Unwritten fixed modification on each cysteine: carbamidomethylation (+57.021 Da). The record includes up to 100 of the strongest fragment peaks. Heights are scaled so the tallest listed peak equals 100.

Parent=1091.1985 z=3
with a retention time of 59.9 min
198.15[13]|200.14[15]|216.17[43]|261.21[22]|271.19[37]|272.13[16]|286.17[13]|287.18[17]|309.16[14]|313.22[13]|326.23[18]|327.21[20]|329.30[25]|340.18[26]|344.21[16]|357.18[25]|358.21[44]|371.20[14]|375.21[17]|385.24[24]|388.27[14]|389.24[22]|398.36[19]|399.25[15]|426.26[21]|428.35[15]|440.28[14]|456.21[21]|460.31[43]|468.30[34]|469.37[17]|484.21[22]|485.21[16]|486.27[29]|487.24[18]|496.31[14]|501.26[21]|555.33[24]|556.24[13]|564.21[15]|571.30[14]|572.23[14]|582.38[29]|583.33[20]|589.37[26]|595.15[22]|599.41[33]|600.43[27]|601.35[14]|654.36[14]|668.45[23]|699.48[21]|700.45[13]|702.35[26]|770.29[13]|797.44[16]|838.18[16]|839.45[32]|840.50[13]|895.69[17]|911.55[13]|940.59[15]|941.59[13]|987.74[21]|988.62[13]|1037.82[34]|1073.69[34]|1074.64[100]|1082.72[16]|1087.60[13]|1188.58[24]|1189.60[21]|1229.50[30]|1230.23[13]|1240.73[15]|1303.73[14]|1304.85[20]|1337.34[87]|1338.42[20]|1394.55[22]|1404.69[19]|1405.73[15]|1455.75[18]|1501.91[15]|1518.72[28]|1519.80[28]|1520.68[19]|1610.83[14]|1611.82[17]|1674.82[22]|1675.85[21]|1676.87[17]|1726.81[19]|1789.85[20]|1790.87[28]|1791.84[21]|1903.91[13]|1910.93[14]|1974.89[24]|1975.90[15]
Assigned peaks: y2 = 261.21; y3 = 389.24; y4 = 460.31; y5 = 589.37; y6 = 702.35; y7 = 839.45; y8 = 940.59; y9 = 1087.60; y10 = 1188.58; y11 = 1303.73; y12 = 1404.69; y16 = 1790.87; y17 = 1903.91; y18 = 1974.89; y19²⁺ = 1037.82; y23²⁺ = 1229.50; y25²⁺ = 1337.34; b3 = 271.19; b4 = 358.21; b5 = 486.27; b6 = 599.41; b4-H2O = 340.18; b5-H2O = 468.30; b6-NH3 = 582.38; b7-H2O = 668.45; b8-NH3 = 797.44; y7+i = 840.50; y10+i = 1189.60; y12+i = 1405.73; y16+i = 1791.84; y18+i = 1975.90
Peptide call: AAQSQLSQGDLVVAIDGVN(deam)TDTM(ox)THLEAQNK, 75% / AAQSQLSQ(deam)GDLVVAIDGVNTDTM(ox)THLEAQNK, 5%
Precursor neutral mass: 3270.574 Da

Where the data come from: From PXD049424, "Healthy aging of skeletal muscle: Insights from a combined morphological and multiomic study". Taxon: Homo sapiens. Proteolysis was carried out with trypsin. The fragmentation method was HCD, and the measurements were made on Orbitrap Fusion Lumos. Low-resolution MS/MS; allow 0.5 m/z on fragment masses.